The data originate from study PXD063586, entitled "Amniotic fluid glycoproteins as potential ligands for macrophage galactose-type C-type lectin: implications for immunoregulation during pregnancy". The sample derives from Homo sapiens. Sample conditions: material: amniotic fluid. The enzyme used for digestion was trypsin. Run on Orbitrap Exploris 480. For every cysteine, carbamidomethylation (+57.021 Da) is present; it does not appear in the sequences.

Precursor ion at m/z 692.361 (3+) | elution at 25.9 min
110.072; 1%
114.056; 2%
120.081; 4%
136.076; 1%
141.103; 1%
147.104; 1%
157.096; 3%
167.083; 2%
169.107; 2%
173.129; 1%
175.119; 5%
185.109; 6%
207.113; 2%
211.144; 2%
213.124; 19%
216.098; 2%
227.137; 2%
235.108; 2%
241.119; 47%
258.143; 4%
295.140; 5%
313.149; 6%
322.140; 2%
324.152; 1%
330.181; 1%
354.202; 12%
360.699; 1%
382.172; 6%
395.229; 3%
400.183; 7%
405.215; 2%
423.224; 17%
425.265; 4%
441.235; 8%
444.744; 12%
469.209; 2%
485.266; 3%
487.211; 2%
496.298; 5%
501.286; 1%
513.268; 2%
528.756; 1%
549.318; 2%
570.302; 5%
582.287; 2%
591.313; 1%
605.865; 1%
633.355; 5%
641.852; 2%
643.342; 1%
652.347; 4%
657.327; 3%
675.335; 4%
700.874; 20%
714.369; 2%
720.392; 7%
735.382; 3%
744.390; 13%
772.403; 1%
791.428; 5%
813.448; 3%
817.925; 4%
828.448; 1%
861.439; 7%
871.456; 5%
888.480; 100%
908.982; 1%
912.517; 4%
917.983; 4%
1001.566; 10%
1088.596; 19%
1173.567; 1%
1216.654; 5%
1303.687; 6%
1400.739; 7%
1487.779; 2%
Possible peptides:
  [+26.0157]-VDLSFSPSQSLPASHAHLR - 0.85
  anything else - 0.15
Explained intensity: 84%
Cleavages seen: 16 of 18
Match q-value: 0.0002
Protein: Alpha-2-macroglobulin (A2M, P01023)
Location: 568-586
Species: Homo sapiens
Observed mass: 2074.061 Da
Annotated peaks:
- y1, 175.12
- y3, 425.27
- y4, 496.30
- y5, 633.36
- y6, 720.39
- y6^2+, 360.70
- y7, 791.43
- y8, 888.48
- y8^2+, 444.74
- y9, 1001.57
- y9^2+, 501.29
- y10, 1088.60
- y11, 1216.65
- y12, 1303.69
- y12^2+, 652.35
- y13, 1400.74
- y13^2+, 700.87
- y14, 1487.78
- y14^2+, 744.39
- y15^2+, 817.93
- y16^2+, 861.44
- y17^2+, 917.98
- b2, 241.12
- b3, 354.20
- b4, 441.24
- b6, 675.34
- y8-NH3, 871.46
- y12-H2O^2+, 643.34
- y14-H2O^2+, 735.38
- y17-H2O^2+, 908.98
- b4-H2O, 423.22
- b6-H2O, 657.33
- a2, 213.12
- int(SF-CO), 207.11
- int(LP), 211.14
- int(SQ), 216.10
- int(SF), 235.11
- int(PSQ-H2O), 295.14
- int(PSQ), 313.15
- int(SFS), 322.14
- int(SPSQ), 400.18
- int(PSQSL), 513.27
- imm(H), 110.07
- imm(F), 120.08